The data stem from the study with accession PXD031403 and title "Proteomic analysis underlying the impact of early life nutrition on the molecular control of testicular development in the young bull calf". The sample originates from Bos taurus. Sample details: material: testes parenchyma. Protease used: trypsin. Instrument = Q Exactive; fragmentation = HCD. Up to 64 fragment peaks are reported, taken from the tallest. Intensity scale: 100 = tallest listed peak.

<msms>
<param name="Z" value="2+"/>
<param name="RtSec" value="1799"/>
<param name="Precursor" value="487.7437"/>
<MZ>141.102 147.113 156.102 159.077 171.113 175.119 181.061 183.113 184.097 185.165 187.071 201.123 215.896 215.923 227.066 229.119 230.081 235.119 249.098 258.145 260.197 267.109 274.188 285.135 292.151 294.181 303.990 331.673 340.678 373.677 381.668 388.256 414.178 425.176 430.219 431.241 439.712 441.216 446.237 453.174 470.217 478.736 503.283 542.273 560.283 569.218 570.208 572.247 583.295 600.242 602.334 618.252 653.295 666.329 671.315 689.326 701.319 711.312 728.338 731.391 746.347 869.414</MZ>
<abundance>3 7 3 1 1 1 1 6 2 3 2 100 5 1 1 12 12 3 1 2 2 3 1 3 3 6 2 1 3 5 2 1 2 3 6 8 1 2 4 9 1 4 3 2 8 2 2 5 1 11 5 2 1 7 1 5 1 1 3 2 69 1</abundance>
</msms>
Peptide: QDDLDLQK
Confidence: probable, 90%
Calculated monoisotopic mass: 973.4716 Da
Error: +1.2 ppm
Protein's organism: Bos taurus
Observed mass: 973.473 Da
Order not shown by the fragments: Q1-D2, D3-L4, L6-Q7
Fragment annotation:
m/z 147.11: y1
m/z 227.07: b2-NH3
m/z 258.15: y2-NH3
m/z 388.26: y3
m/z 478.74: p-H2O 2+
m/z 503.28: y4
m/z 569.22: b5-H2O
m/z 570.21: b5-NH3
m/z 731.39: y6
Apparently also in the isolation window: DLGEEHFK, 2+, precursor 487.73. Ions: b2 229.12, y2 294.18, y3 431.24, y4 560.28, y5 689.33, y6 746.35